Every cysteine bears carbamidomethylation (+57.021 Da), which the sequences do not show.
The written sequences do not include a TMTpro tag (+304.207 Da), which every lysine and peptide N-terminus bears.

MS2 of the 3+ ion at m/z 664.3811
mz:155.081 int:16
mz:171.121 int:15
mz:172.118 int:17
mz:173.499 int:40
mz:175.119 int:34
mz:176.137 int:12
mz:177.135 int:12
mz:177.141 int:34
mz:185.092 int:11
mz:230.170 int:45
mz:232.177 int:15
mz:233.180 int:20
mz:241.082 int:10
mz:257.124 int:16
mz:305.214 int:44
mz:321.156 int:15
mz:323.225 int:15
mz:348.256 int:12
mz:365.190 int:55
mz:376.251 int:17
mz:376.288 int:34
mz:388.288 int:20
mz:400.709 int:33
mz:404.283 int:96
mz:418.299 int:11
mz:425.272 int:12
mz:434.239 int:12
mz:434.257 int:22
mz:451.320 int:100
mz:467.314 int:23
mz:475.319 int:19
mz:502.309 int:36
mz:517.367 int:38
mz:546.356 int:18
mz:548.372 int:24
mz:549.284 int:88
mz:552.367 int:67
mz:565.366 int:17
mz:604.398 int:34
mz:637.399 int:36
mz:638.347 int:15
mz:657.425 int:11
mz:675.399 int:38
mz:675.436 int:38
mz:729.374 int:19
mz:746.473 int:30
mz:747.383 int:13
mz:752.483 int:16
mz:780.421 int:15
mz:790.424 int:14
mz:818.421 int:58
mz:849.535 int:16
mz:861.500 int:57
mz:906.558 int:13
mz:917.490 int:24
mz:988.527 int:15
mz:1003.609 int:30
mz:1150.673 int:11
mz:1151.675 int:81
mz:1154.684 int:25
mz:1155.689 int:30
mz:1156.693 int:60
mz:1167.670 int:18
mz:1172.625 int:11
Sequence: EDPTAVAPGPSLTK - 99%
PTMs: only the fixed ones
Molecular formula: C76[13C]14H149N17[15N]4O28
Calculated mass: 1990.1232 Da
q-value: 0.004
From protein: LIM and calponin homology domains 1 (Limch1, A0A8I5XVC5)
Protein positions: 1027-1040
Species: Rattus norvegicus
Observed mass: 1990.121 Da
Order taken from the database: P3-T4, S11-L12
Fragment matches: 305.21 (cleaved tag); 425.27 (y5++); 434.26 (b1); 451.32 (y1); 502.31 (y7++); 549.28 (b2); 552.37 (y2); 729.37 (b4-H2O); 747.38 (b4); 752.48 (y4); 790.42 (a5); 818.42 (b5); 849.54 (y5); 906.56 (y6); 917.49 (b6); 988.53 (b7); 1003.61 (y7); 1156.69 (y9-NH3)

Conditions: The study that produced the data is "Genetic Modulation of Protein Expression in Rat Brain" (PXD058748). Source species: Rattus norvegicus. Conditions of this sample: material: whole brain. Peptides were generated by digestion with trypsin. Setup: Orbitrap Fusion, HCD.